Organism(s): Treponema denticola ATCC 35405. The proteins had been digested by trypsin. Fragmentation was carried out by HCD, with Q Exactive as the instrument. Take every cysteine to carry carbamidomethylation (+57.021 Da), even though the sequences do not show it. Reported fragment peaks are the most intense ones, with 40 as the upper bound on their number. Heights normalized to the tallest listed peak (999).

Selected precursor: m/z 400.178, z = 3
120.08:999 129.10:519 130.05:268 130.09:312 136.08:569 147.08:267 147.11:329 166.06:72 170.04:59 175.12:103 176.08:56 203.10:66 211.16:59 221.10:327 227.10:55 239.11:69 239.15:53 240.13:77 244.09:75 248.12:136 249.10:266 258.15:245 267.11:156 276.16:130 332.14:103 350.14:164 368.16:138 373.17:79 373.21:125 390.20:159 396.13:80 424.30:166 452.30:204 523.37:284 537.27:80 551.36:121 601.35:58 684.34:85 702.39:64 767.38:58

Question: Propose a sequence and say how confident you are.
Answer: TEHM(ox)FFNEK
Assignment confidence: 99%

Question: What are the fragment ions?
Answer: 147.11: y1, 276.16: y2, 390.20: y3, 537.27: y4, 684.34: y5, 368.16: b3, 129.10: y1-H2O, 130.09: y1-NH3, 258.15: y2-H2O, 767.38: y6-CH4SO, 350.14: b3-H2O, 203.10: a2, 239.11: int EH-CO, 244.09: int NE, 249.10: int EH-H2O, 267.11: int EH, 120.08: immonium F

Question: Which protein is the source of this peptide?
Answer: Pyruvate, phosphate dikinase (TDE_0844, Q73PF5), residues 551 to 559.

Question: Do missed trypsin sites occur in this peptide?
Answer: Zero.

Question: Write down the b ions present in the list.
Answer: b3.

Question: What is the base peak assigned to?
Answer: Identity of m/z 120.08: immonium F - the immonium ion of phenylalanine.